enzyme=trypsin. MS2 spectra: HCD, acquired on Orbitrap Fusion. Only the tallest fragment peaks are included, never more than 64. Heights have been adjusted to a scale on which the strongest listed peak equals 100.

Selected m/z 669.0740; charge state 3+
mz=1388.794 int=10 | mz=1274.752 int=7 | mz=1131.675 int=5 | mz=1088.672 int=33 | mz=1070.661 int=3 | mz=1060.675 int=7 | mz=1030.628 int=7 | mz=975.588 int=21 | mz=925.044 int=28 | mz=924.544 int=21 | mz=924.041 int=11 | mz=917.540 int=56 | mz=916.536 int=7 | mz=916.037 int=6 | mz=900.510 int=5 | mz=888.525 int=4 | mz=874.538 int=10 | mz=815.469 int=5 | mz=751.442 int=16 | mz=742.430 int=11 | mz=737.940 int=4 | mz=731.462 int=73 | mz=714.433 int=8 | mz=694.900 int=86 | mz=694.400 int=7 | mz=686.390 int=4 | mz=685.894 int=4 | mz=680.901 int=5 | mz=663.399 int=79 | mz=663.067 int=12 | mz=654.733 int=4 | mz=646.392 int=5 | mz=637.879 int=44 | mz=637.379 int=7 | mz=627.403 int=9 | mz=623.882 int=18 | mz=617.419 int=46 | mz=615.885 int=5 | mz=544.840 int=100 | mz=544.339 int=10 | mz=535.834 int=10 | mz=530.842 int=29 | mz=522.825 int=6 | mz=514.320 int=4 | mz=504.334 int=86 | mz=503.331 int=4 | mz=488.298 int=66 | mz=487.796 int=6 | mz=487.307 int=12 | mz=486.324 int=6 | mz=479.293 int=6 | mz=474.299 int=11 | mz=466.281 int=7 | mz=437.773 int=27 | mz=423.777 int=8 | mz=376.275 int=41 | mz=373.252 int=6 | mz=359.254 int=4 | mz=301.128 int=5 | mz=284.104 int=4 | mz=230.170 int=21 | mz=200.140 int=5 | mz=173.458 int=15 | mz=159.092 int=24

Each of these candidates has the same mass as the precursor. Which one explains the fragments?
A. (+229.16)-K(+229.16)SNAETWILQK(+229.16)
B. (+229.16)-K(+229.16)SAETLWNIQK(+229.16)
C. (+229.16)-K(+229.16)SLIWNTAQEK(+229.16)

B

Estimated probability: 0.99
Peak annotations: Imm-W 159.092; tag ion 230.170; internal WN 301.128; b3++ 373.252; y1 376.275; b4++ 437.773; b5-H2O++ 479.293; y2-H2O 486.324; y2-NH3 487.307; b5++ 488.298; y2 504.334; b6-H2O++ 535.834; b6++ 544.840; y3 617.419; b7++ 637.879; prec-H2O+++ 663.067; prec-NH3+++ 663.399; b8-H2O++ 685.894; b8-NH3++ 686.390; b8++ 694.900; y4-NH3 714.433; y4 731.462; b9++ 751.442; b10++ 815.469; b4 874.538; y5-NH3 900.510; y5 917.540; b5 975.588; y6 1030.628; a6 1060.675; b6-H2O 1070.661; b6 1088.672; y7 1131.675; b7 1274.752; b8 1388.794